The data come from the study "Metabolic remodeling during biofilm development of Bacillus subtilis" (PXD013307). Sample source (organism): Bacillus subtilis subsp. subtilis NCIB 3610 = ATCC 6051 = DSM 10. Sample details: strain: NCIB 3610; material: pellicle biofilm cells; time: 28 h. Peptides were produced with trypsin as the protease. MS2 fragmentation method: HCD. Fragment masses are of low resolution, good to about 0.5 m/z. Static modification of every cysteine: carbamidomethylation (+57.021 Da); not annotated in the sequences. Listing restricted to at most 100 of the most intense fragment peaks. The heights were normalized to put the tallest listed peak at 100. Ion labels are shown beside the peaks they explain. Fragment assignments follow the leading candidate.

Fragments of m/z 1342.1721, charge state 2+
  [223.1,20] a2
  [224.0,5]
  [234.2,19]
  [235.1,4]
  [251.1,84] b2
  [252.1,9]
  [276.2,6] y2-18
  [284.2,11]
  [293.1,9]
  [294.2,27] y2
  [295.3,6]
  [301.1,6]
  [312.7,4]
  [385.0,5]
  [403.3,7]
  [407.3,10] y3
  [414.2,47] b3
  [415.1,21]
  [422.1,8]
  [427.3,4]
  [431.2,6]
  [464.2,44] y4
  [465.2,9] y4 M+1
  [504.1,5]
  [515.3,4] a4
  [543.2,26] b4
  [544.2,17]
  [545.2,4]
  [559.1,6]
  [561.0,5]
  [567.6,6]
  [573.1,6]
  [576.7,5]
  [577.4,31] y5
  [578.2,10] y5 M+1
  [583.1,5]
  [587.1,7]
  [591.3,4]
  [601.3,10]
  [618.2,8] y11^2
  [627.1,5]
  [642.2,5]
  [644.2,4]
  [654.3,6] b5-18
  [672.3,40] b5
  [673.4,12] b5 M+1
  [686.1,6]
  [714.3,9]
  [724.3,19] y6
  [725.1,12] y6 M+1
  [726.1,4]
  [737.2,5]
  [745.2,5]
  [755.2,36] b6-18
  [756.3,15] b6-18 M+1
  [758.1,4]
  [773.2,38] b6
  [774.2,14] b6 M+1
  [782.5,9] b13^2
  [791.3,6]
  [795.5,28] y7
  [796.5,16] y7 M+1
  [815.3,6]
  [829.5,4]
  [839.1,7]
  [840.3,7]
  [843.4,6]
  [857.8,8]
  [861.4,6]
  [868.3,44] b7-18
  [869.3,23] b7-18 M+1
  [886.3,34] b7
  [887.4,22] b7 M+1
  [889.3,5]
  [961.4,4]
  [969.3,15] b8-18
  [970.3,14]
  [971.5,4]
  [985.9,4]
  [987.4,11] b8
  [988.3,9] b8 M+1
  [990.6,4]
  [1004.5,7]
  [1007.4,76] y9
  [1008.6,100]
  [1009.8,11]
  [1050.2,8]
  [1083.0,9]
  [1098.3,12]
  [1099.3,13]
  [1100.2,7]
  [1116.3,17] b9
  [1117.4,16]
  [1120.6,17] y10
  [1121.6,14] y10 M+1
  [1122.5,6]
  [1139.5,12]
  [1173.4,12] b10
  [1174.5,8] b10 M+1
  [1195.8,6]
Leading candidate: LHYEETITEGFENIPDAFLGLFK
Chance of being right: 0.99
Modified residues: none | Calculated monoisotopic mass: 2682.3217 Da | Share of listed intensity explained: 62% | Protein match: Putative NADP-dependent oxidoreductase YfmJ (yfmJ, O34812) | Protein's organism: Bacillus subtilis | Precursor neutral mass: 2682.330 Da | Order not shown by the fragments: L1-H2, F11-E12, P15-D16, F22-K23